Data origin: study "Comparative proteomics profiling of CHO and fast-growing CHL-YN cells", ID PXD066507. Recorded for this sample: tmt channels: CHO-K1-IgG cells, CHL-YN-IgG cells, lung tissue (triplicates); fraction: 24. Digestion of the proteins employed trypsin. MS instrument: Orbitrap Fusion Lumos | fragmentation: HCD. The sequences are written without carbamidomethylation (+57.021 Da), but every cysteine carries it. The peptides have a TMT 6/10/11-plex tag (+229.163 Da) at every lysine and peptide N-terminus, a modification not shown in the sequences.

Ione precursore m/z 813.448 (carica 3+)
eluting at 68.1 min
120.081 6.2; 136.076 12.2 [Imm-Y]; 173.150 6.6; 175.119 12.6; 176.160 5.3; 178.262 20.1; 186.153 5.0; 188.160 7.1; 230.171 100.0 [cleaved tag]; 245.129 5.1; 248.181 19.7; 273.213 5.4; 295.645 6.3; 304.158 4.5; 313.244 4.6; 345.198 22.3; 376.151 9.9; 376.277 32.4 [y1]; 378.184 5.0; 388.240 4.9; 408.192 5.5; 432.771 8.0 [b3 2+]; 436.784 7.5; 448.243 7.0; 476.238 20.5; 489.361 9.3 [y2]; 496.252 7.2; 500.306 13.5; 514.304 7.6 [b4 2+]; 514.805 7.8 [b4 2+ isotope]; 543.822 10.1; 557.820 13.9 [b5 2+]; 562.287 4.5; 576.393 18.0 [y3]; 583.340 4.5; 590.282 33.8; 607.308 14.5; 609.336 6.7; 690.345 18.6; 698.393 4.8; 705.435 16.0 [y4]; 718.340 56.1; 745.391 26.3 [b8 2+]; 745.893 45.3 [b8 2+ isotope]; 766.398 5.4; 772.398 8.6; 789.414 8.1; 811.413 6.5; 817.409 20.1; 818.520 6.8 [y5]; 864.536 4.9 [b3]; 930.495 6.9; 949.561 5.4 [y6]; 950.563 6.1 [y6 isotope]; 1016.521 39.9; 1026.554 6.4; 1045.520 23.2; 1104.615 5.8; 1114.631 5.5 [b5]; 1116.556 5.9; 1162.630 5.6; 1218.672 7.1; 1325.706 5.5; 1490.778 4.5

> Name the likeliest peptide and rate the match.
YKNYSPYDMLESIK
Match probability: 99%
Further peaks fit a co-eluting peptide: DMNQVLDAYENKKPFYLYTGR, charge 4, m/z 813.94; its peaks: 175.119 = y1, 476.238 = b2, 496.252 = y4, 590.282 = b3, 609.336 = y5, 718.340 = b4, 772.398 = y6, 817.409 = b5, 930.495 = b6, 1016.521 = y8, 1045.520 = b7, 1116.556 = b8